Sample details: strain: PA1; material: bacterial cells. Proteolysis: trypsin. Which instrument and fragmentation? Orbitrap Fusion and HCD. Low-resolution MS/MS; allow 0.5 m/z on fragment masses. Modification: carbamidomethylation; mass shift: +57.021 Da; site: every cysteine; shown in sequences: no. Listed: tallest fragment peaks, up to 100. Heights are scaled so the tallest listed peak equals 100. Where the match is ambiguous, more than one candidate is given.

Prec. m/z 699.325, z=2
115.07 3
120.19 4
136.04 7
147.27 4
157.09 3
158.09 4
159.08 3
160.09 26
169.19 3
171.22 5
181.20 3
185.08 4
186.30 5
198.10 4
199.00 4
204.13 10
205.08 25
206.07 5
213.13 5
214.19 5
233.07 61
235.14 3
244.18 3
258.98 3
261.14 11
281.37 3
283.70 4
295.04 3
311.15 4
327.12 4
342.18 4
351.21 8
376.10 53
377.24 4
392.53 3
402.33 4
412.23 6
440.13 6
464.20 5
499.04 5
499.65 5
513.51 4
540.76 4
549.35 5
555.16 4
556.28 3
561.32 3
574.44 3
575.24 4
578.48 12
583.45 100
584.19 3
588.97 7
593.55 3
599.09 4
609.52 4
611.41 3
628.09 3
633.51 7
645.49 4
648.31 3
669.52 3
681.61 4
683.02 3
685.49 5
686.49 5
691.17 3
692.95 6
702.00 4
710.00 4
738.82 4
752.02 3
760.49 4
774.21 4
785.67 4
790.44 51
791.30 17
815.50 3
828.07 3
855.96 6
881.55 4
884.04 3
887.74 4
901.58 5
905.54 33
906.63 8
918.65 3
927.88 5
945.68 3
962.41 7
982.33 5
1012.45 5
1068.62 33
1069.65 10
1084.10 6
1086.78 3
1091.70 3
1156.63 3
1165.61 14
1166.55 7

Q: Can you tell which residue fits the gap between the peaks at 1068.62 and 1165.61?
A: The residue mass of proline (P) is 97.05, which matches the gap of 96.99.

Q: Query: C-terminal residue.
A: Lysine, i.e. K.

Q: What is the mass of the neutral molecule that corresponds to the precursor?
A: A neutral mass of 1396.635 Da follows from (m/z − 1.00728) × 2.

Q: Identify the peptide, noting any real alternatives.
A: MTPYDPDNIFGK, confident

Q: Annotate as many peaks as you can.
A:
120.19 → imm(F)
136.04 → imm(Y)
147.27 → y1
204.13 → y2
205.08 → a2
233.07 → b2
351.21 → y3
464.20 → y4
561.32 → y5-NH3
578.48 → y5
583.45 → y10²⁺
790.44 → y7
791.30 → y7 iso1
905.54 → y8
906.63 → y8 iso1
1068.62 → y9
1069.65 → y9 iso1
1165.61 → y10

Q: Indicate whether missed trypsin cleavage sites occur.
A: It has none.

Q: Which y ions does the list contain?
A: y1, y2, y3, y4, y5, y7, y8, y9 and y10.

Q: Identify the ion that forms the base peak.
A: That's y10²⁺ at m/z 583.45, in other words the last 10 residues (PYDPDNIFGK), charge 2+.